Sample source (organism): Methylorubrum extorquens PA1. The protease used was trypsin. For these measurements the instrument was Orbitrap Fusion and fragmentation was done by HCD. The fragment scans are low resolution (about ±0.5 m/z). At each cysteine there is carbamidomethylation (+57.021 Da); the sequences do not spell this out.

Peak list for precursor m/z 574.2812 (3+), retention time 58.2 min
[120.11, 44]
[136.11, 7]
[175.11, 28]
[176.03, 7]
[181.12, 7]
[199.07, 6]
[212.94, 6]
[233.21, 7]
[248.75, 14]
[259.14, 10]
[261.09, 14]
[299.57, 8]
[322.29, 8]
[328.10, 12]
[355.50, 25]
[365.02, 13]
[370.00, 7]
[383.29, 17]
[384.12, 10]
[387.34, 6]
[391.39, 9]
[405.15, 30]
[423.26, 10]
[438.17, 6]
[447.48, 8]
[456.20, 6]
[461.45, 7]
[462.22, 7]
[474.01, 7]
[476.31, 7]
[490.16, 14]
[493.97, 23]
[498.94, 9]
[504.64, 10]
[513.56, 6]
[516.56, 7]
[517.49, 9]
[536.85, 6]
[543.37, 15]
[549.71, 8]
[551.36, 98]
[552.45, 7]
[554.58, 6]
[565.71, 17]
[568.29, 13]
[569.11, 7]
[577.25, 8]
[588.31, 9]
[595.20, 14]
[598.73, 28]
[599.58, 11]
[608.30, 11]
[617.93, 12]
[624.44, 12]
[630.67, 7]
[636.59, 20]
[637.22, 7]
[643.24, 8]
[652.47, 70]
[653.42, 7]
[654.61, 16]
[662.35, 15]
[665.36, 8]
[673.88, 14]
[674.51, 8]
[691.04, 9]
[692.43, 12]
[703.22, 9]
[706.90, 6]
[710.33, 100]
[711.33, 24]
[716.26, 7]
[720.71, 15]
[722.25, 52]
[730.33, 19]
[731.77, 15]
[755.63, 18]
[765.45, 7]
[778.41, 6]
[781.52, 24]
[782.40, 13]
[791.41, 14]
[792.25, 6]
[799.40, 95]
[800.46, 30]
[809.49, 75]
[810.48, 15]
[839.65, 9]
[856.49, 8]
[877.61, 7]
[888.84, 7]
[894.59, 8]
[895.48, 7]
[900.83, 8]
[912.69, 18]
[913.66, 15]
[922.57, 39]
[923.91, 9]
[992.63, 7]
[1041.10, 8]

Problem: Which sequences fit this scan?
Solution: HSSAPDDVIFTGATFR
How sure: 99%

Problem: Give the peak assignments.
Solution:
ion	m/z
y1	175.11
y2	322.29
y3	423.26
y5	551.36
y6	652.47
y7	799.40
y8	912.69
b4	383.29
b6	595.20
b7	710.33
b8	809.49
b9	922.57
y4-H2O	476.31
b7-H2O	692.43
immonium F	120.11
y5 M+1	552.45
y6 M+1	653.42
b7 M+1	711.33
y7 M+1	800.46
b8 M+1	810.48

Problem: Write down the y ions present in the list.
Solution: y1, y2, y3, y5, y6, y7 and y8.

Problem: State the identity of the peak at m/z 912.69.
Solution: Peak at m/z 912.69, assigned y8: the last 8 residues (IFTGATFR), charge 1+.